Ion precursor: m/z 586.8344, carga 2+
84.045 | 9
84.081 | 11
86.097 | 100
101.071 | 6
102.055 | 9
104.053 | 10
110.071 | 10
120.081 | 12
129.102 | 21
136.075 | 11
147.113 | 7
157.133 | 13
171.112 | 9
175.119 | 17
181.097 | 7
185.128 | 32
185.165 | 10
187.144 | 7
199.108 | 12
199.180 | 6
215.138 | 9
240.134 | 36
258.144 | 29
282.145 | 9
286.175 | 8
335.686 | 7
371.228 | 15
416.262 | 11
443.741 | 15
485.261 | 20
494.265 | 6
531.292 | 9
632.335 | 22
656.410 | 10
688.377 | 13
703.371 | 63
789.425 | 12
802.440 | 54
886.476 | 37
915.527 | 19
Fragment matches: 175.12 -> y1 +R, 416.26 -> y4 +VAA, 531.29 -> y5 +D, 632.34 -> y6 +T, 703.37 -> y7 +A, 802.44 -> y8 +V, 915.53 -> y9 +L, 258.14 -> b3 +GSI, 371.23 -> b4 +L, 240.13 -> b3-H2O, 171.11 -> int(VA), 86.10 -> imm. L/I
Shortlist:
1. GSILVATDVAAR [99%]
PTMs: none
Mass error: -1.6 ppm
Backbone bonds with an ion: 7 of 11
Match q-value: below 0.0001
Source protein: RNA helicase (100119520, A0A7M7QJ42)
Location: 450-461
Taxon: Nasonia vitripennis
Stretches of unproven order: G1-I3, V9-A11

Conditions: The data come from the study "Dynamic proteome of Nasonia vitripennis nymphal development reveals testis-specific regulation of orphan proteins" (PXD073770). Organism of origin: Nasonia vitripennis. The proteins were cleaved with trypsin. Source instrument: Q Exactive HF.